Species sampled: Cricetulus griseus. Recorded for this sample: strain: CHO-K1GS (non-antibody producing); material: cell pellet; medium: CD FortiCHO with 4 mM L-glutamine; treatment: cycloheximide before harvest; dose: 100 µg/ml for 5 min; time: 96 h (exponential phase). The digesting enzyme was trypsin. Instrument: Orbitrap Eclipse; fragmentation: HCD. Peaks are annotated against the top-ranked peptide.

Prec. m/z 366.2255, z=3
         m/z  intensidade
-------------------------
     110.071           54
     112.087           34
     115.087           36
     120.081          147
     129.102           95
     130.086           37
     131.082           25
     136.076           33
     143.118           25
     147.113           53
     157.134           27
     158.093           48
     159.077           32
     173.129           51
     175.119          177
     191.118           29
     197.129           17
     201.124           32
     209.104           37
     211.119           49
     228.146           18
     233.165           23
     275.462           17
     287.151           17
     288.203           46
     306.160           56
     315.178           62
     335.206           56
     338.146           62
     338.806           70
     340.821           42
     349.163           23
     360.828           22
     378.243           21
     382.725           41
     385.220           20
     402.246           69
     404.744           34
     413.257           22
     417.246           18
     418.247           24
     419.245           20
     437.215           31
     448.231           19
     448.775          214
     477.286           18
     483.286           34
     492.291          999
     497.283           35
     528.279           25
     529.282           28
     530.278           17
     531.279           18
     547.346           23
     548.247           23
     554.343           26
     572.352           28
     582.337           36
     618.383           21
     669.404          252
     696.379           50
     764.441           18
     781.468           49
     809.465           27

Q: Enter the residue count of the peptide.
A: Peptide length = 11 residues.

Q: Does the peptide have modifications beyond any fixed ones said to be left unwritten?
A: No modification to report.

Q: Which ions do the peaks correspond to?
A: 175.119 (y1 +R), 288.203 (y2 +I), 402.246 (y4 +GG), 572.352 (y6 +GI), 669.404 (y7 +P), 335.206 (y7++), 413.257 (y8++ +R), 448.775 (y9++ +A), 492.291 (y10++ +S), 201.124 (b2 +LS), 582.337 (b6), 809.465 (b9 +IGG), 158.093 (y1-NH3), 385.220 (y4-NH3), 404.744 (y8-NH3++), 483.286 (y10-H2O++), 173.129 (a2), 554.343 (a6), 781.468 (a9), 131.082 (internal SA-CO), 159.077 (internal SA), 228.146 (internal AR), 315.178 (internal SAR), 112.087 (imm R-NH3)

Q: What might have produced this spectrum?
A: LSARPGIGGIR
How sure: high, 99%
Other contenders: -